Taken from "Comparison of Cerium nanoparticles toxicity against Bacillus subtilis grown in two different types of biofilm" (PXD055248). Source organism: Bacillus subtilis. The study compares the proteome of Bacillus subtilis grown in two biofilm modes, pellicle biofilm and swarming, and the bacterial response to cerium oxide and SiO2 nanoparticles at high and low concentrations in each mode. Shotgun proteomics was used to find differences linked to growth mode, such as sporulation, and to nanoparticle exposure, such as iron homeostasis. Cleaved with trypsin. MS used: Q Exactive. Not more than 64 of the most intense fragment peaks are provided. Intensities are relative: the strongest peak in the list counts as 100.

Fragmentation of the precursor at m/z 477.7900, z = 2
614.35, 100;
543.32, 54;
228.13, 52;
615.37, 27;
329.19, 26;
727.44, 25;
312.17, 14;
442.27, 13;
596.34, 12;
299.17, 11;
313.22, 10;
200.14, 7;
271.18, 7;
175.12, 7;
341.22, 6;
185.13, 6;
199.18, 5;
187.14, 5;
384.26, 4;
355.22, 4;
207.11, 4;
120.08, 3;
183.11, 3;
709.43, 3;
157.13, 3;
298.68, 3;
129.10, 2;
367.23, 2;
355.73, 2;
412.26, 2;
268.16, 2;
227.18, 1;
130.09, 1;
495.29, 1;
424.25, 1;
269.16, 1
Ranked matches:
1) GGLIATLPGR | confident, 99%
Mods: none
Theoretical neutral mass: 953.5658 Da
Explained intensity: 85%
Bond coverage: 6 of 9
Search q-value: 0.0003
Source protein: Putative aminopeptidase YhfE (yhfE, O07603)
Taxon: Bacillus subtilis
Observed mass: 953.565 Da
Stretches of unproven order: G1-L3, P8-G9
Peak annotations:
* 157.13 = internal-IA-CO
* 175.12 = y1
* 185.13 = internal-IA
* 199.18 = internal-LI-CO
* 200.14 = a3
* 227.18 = internal-LI
* 228.13 = b3
* 268.16 = internal-LPG
* 298.68 = y6-H2O^2
* 299.17 = y6-NH3^2
* 312.17 = y3-NH3
* 313.22 = a4
* 329.19 = y3
* 341.22 = b4
* 355.22 = y7-H2O^2
* 412.26 = b5
* 442.27 = y4
* 495.29 = b6-H2O
* 543.32 = y5
* 596.34 = y6-H2O
* 614.35 = y6
* 709.43 = y7-H2O
* 727.44 = y7